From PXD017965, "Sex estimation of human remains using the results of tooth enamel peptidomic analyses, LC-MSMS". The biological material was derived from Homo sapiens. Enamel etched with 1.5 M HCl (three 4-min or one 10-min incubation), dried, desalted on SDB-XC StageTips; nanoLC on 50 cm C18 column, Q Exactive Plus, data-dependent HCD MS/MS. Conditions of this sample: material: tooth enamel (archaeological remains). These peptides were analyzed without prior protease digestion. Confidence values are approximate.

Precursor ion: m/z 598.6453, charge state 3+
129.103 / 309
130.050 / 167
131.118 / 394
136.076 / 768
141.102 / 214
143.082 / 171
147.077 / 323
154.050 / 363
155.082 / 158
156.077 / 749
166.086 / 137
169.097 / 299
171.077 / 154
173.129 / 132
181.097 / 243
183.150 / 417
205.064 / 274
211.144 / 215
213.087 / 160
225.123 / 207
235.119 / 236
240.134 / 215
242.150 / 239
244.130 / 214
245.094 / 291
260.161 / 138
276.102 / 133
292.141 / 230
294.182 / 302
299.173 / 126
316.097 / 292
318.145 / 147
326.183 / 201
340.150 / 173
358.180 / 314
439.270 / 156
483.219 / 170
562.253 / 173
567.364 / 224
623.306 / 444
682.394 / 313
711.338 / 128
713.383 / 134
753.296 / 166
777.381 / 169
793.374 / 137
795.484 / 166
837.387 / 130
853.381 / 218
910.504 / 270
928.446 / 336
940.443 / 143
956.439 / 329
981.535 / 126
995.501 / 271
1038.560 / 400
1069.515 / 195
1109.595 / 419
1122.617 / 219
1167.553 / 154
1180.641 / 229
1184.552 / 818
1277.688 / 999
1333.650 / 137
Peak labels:
156.077: y1+
225.123: b2-NH3+
240.134: internal-APA
242.150: b2+
276.102: internal-GM(ox)A
299.173: b3+
326.183: y3+
439.270: y4+
483.219: internal-PAAGAD
567.364: y5+
682.394: y6+
795.484: y7+
910.504: y8+
981.535: y9+
1038.560: y10+
1109.595: y11+
1180.641: y12+
1277.688: y13+
Leading candidate: LQGM(ox)APAAGADLDKIGLH
Estimated confidence: very high, 99%
Mods: oxidation on M4; Error: -0.1 ppm; Cleavages seen: 14 of 17; Source protein: Collagen alpha-1(XVII) chain (COL17A1, Q9UMD9); Precursor neutral mass: 1792.914 Da; Residues the ladder does not order: L1-Q2, M4-A5, G16-L17